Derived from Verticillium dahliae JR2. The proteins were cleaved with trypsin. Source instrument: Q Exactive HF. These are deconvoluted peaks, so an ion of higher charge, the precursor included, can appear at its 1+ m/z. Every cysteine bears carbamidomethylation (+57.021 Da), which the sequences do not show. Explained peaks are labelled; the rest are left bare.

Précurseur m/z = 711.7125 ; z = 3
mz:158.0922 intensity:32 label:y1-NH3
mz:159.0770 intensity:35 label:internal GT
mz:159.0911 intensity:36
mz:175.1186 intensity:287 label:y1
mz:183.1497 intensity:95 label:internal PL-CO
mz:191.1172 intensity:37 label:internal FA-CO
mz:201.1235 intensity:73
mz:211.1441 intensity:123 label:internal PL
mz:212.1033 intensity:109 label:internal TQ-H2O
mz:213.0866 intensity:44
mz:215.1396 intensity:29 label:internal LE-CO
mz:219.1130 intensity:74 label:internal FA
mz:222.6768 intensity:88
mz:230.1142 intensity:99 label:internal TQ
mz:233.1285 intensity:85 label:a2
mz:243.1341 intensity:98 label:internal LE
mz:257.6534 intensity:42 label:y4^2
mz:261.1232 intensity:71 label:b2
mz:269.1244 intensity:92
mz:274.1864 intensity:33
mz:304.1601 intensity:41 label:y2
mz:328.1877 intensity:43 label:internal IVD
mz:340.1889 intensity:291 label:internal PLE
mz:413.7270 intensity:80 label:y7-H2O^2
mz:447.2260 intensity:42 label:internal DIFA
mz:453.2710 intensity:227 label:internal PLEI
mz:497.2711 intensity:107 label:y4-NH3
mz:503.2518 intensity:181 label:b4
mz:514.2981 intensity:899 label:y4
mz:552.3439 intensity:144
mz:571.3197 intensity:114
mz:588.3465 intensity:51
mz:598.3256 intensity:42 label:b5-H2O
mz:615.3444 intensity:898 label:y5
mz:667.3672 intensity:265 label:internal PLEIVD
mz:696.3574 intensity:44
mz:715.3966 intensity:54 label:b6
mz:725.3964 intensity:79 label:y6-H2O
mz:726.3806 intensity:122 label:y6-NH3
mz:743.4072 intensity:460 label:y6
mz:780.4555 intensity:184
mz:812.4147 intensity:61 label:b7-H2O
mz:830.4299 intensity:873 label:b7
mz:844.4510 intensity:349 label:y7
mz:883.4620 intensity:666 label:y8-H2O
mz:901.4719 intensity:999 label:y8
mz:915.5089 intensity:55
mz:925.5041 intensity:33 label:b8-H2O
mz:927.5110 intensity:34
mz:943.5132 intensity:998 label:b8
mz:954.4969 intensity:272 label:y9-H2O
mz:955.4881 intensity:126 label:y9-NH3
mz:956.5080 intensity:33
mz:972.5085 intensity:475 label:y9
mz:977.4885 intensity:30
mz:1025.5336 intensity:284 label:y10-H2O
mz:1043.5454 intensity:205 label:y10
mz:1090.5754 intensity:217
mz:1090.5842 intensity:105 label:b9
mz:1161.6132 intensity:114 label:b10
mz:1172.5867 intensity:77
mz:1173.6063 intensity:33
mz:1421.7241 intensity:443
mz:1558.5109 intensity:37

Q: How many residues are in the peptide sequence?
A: Peptide length = 19 residues.

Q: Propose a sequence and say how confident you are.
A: YPLEIVDIFAAGTQTPLER (high)